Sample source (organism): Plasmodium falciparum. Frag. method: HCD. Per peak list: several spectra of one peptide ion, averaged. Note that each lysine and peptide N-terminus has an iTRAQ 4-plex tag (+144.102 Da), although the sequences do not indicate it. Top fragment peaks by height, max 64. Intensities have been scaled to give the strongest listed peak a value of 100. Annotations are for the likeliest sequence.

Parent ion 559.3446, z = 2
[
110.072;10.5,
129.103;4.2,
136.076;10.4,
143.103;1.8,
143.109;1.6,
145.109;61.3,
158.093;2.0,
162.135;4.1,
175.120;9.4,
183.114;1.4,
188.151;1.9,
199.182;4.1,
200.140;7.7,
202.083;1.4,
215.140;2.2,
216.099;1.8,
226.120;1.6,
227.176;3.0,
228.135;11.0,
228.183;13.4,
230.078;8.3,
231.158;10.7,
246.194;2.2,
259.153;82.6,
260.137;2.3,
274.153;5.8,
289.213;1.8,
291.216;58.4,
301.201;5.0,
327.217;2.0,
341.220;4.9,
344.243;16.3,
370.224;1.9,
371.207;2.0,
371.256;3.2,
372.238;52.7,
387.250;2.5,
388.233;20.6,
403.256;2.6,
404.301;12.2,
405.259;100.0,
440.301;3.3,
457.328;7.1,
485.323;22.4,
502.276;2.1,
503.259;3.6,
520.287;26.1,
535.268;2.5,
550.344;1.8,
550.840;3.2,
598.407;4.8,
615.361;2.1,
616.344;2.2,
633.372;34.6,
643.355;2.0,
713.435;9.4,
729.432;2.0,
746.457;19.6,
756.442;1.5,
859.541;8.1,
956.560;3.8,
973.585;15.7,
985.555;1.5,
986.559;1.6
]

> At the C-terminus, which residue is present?
Lysine (K)

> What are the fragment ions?
y1 +K at 291.22, y2 +N at 405.26, y3 +D at 520.29, y4 +L at 633.37, y5 +I at 746.46, y6 +I at 859.54, b1 +N at 259.15, b2 +I at 372.24, b3 +I at 485.32, b4 +L at 598.41, b5 +D at 713.44, y2-18 at 387.25, y2-17 at 388.23, y3-18 at 502.28, y3-17 at 503.26, y4-18 at 615.36, y4-17 at 616.34, y5-17 at 729.43, a1 at 231.16, a2 at 344.24, a3 at 457.33, prec-18^2 at 550.34, internal II-28 at 199.18, internal DN-28 at 202.08, internal II at 227.18, internal DN at 230.08, whole tag at 145.11

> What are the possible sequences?
NIILDNK (0.99)

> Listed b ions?
b1, b2, b3, b4 and b5.

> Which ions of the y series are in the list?
y1, y2, y3, y4, y5 and y6.

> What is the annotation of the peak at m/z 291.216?
The ion observed at m/z 291.216 is y1. It represents the last residue (K), charge 1+.